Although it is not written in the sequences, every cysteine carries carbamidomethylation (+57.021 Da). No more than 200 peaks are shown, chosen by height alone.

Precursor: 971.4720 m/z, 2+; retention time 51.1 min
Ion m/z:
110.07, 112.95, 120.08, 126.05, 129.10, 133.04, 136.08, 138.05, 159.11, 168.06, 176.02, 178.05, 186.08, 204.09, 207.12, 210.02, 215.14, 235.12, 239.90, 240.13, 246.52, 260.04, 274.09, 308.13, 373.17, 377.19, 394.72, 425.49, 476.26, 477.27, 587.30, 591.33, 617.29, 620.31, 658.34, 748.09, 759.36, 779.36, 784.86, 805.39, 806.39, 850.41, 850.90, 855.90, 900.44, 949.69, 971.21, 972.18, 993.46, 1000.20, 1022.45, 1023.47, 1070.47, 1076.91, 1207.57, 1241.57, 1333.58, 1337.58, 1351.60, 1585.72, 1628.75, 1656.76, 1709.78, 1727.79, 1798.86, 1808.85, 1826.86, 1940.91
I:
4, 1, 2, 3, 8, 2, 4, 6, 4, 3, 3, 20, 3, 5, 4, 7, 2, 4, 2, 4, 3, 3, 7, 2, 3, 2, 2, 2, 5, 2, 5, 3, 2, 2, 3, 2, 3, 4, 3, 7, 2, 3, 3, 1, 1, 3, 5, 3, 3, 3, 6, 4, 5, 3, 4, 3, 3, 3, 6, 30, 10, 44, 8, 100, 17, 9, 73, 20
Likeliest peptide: KEDTLAFSEWGSPHAAVP (prob. 0.99)
Mods: none; Molecular formula: C88H128N22O28; Calculated mass: 1940.9268 Da; Precursor mass error: +1.3 ppm; Intensity explained: 66%; Cleavages seen: 10 of 17; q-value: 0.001; Protein: Pancreatic polypeptide prohormone (PPY, P01298); Observed mass: 1940.929 Da
Fragment annotation:
215.14 y2 +VP
591.33 y6
373.17 b3 +KED
587.30 b5 +TL
658.34 b6 +A
805.39 b7 +F
1207.57 b10 +SEW
1351.60 b12 +GS
1585.72 b14 +PH
1656.76 b15 +A
1727.79 b16 +A
1826.86 b17 +V
240.13 b2-18
1333.58 b12-18
784.86 b14-17^2
1709.78 b16-18
855.90 b16-17^2
1808.85 b17-18
1798.86 a17
207.12 internal PH-28
235.12 internal PH
377.19 internal PHAA
476.26 internal PHAAV
110.07 Imm-H
120.08 Imm-F
477.27 internal PHAAV+i

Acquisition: The study covers Homo sapiens and Mus musculus. Protease: none. Acquired on Q Exactive.